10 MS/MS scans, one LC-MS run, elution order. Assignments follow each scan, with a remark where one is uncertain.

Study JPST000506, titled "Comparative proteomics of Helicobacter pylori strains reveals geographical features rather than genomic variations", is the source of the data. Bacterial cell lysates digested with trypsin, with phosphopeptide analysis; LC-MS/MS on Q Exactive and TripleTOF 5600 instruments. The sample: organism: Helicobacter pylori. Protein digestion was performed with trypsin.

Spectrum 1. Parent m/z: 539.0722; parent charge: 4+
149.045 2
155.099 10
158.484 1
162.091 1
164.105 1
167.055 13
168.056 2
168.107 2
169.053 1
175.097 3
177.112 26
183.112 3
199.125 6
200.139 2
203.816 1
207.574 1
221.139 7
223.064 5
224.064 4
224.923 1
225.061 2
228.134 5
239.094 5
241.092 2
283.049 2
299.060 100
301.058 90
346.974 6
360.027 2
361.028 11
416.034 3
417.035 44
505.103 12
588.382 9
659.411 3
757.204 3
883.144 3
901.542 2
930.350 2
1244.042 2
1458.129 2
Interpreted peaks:
588.38 → y5+
659.41 → y6+ +A
901.54 → y8+ +EL
228.13 → b2+ +IN
200.14 → a2+
Candidates:
* INLNETIKNLVELATLARK | uncertain, 60%
* none of these | uncertain, 40%

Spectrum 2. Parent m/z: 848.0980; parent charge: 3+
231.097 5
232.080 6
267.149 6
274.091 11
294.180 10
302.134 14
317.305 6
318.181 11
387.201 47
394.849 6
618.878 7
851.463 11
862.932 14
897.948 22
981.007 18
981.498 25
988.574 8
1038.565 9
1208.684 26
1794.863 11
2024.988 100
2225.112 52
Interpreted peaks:
294.18 → y2+ +FK
1038.57 → y8+
1208.68 → y10+ +GL
897.95 → y16++
2024.99 → y18+ +TE
2225.11 → y20+ +SI
318.18 → b3+ +LGF
387.20 → b4-H2O+
231.10 → internal-TE
302.13 → internal-TEA
Candidates:
* LGFSITEAVDGEDGLNKLEM[Oxidation]LFK | probable, 90%
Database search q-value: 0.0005
Protein: Chemotaxis protein CheV3 (cheV3, O25154)
Residues: 203-225

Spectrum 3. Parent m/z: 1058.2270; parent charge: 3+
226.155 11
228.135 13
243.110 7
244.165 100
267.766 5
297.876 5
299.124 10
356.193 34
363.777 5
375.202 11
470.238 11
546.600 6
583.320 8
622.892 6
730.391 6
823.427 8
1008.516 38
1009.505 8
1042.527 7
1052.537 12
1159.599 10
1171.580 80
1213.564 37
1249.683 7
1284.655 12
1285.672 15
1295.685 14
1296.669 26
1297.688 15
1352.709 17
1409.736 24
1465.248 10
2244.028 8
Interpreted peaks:
244.17 → y2+ +PK
375.20 → y3+ +M
823.43 → y7+
1008.52 → y9+ +GQ
1171.58 → y10+ +Y
1284.66 → y11+ +L
1295.69 → y22++
228.14 → b2+ +IN
356.19 → b3+ +Q
470.24 → b4+ +N
583.32 → b5+ +L
730.39 → b6+ +F
1465.25 → b25++
226.16 → y2-H2O+
1052.54 → p-NH3+++
243.11 → internal-NQ
Candidates:
* INQNLFLQGLRDKYNALYGQFSTLMPK | probable, 90%
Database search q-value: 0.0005

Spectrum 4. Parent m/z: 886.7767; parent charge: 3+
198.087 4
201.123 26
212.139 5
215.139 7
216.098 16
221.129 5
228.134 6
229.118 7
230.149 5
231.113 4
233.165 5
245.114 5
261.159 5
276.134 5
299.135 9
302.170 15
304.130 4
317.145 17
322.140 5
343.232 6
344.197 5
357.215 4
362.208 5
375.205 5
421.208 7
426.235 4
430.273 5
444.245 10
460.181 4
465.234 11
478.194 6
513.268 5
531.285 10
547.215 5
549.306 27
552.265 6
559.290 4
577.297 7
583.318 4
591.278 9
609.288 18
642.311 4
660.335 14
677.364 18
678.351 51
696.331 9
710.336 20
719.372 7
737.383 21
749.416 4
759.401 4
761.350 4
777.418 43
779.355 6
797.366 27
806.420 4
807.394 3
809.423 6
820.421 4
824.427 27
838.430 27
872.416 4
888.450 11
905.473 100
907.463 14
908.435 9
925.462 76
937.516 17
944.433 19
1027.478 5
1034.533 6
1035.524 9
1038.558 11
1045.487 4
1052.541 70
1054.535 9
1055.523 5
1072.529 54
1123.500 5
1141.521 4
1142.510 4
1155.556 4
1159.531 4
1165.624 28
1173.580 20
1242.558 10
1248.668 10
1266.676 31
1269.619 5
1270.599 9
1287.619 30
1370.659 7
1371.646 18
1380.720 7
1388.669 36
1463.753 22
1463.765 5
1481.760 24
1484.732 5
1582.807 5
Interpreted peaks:
229.12 → b2+ +DI
357.22 → b3+ +K
444.25 → b4+ +S
531.29 → b5+ +S
678.35 → b6+ +F
777.42 → b7+ +V
905.47 → b8+ +Q
1052.54 → b9+ +F
1165.62 → b10+ +L
583.32 → b10++
1266.68 → b11+ +T
1380.72 → b12+ +N
1481.76 → b13+ +T
230.15 → y2-CH4SO+
343.23 → y3-CH4SO+
925.46 → y8-H2O+
1159.53 → y10-H2O+
1055.52 → y18-H2O++
426.24 → b4-H2O+
513.27 → b5-H2O+
660.34 → b6-H2O+
759.40 → b7-H2O+
888.45 → b8-NH3+
1034.53 → b9-H2O+
1035.52 → b9-NH3+
1248.67 → b11-H2O+
1463.75 → b13-H2O+
806.42 → b14-NH3++
201.12 → a2+
749.42 → a7+
198.09 → internal-TN-H2O
215.14 → internal-LT
216.10 → internal-TN
228.13 → internal-VQ
233.17 → internal-FL-CO
261.16 → internal-FL
276.13 → internal-QF
299.14 → internal-TNT-H2O
304.13 → internal-SSF-H2O
317.15 → internal-TNT
322.14 → internal-SSF
344.20 → internal-FLT-H2O
362.21 → internal-FLT
375.21 → internal-FVQ
421.21 → internal-SSFV
Candidates:
* DIKSSFVQFLTNTFSTGSYQLM[Oxidation]K | secure, 99%
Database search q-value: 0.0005
Protein: CagA (cagA, Q763Z7)
Residues: 276-298

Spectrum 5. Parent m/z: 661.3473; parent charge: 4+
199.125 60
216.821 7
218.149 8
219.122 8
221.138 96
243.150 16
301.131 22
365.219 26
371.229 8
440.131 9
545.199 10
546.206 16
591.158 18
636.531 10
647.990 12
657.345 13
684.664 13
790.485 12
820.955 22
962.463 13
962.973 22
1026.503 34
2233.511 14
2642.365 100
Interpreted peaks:
218.15 → y2+ +AK
365.22 → y3+ +F
790.49 → y7+
820.96 → y14++
301.13 → b2+ +HY
545.20 → b4+ +ED
962.46 → b16++
1026.50 → b17++ +Q
684.66 → b17+++
2642.37 → p+
371.23 → internal-EKI
962.97 → b16++ isotope
Candidates:
* HYEDLSEKISRVMTYAQLLFAK | probable, 90%
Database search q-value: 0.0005
Protein: M3 family oligoendopeptidase (F7218_01730, A0A7K1NZH6)
Residues: 54-75

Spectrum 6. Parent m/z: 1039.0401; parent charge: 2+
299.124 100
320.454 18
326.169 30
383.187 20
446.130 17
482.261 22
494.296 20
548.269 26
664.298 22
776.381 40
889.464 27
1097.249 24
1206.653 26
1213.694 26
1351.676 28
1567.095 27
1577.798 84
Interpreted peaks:
548.27 → y5+
776.38 → y7+ +LD
889.46 → y8+ +L
1577.80 → y14+
326.17 → b3-H2O+
482.26 → b5-H2O+
Candidates:
* ETLGVIEEGLFLLDSDAQK | probable, 90%
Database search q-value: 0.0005

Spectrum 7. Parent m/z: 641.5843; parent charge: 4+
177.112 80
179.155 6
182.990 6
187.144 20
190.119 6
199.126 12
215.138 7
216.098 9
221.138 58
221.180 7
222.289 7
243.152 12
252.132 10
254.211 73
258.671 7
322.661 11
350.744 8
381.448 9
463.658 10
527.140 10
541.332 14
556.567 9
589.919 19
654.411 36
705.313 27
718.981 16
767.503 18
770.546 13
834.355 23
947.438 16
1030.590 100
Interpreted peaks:
705.31 → y5+
834.36 → y6+ +E
947.44 → y7+ +L
541.33 → b5+
654.41 → b6+ +I
767.50 → b7+ +L
Candidates:
* KLGLEILETLEVDYLEFC[Carbamidomethyl]NHK | probable, 90%
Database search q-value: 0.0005

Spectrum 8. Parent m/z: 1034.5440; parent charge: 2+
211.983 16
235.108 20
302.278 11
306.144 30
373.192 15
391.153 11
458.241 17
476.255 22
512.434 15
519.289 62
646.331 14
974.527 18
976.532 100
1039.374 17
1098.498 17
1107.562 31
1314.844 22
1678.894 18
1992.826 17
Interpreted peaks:
519.29 → y5+
976.53 → y9+
1107.56 → y10+ +M
235.11 → b2+ +SF
306.14 → b3+ +A
476.26 → b5+ +LG
458.24 → b5-H2O+
373.19 → internal-LMQ
Candidates:
* SFALGLMQIMPFNVGPFAK | probable, 90%
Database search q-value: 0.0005

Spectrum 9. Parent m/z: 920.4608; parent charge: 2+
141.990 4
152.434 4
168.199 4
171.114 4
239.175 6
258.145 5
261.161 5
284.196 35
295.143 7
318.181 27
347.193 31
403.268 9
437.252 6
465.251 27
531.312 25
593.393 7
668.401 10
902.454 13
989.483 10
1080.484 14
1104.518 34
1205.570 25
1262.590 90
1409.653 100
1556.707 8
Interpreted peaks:
347.19 → y3+ +AEK
531.31 → y5+ +AI
902.45 → y9+
989.48 → y10+ +S
1104.52 → y11+ +D
1205.57 → y12+ +T
1262.59 → y13+ +G
1409.65 → y14+ +F
1556.71 → y15+ +F
171.11 → b2+ +IG
284.20 → b3+ +I
258.15 → y2-H2O+
261.16 → internal-IF
295.14 → internal-FF
318.18 → internal-GIF
465.25 → internal-GIFF
Candidates:
* IGIFFGTDSGNAEAIAEK | secure, 99%
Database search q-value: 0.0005
Protein: Flavodoxin (fldA, O25776)
Residues: 4-21

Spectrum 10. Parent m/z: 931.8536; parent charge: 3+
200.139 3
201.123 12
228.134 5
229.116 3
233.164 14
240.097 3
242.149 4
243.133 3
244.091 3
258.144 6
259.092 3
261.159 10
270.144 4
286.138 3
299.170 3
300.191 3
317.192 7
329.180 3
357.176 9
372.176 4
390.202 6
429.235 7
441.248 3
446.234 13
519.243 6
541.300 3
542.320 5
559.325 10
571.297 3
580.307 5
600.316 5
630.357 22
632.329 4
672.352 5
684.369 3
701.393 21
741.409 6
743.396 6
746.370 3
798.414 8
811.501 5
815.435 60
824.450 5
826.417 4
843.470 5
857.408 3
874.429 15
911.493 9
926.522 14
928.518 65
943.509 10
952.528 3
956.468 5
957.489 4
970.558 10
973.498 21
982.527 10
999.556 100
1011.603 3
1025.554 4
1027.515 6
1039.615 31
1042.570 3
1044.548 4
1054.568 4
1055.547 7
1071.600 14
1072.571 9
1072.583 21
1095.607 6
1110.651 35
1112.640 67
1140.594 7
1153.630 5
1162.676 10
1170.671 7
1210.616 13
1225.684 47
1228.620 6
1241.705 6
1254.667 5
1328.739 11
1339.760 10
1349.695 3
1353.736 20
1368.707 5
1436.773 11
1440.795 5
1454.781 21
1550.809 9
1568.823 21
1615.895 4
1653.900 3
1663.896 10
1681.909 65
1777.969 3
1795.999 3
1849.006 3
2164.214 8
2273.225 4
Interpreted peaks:
317.19 → y3+ +AAR
446.23 → y4+ +E
559.33 → y5+ +I
630.36 → y6+ +A
701.39 → y7+ +A
815.44 → y8+ +N
928.52 → y9+ +L
999.56 → y10+ +A
1112.64 → y11+ +L
1339.76 → y13+ +NL
201.12 → b2+ +SI
300.19 → b3+ +V
429.24 → b4+ +E
542.32 → b5+ +I
811.50 → b7+ +IR
926.52 → b8+ +D
1039.62 → b9+ +I
1110.65 → b10+ +A
1225.68 → b11+ +D
1353.74 → b12+ +Q
1454.78 → b13+ +T
1568.82 → b14+ +N
1681.91 → b15+ +L
684.37 → y7-NH3+
798.41 → y8-NH3+
911.49 → y9-NH3+
982.53 → y10-NH3+
1095.61 → y11-NH3+
1436.77 → b13-H2O+
1550.81 → b14-H2O+
1663.90 → b15-H2O+
1777.97 → b16-NH3+
1849.01 → b17-NH3+
200.14 → internal-NL-CO
228.13 → internal-NL
229.12 → internal-VE
243.13 → internal-EI
244.09 → internal-DQ
299.17 → internal-ALN
329.18 → internal-TNL
Candidates:
* SIVEIIRDIADQTNLLALNAAIEAAR | secure, 99%
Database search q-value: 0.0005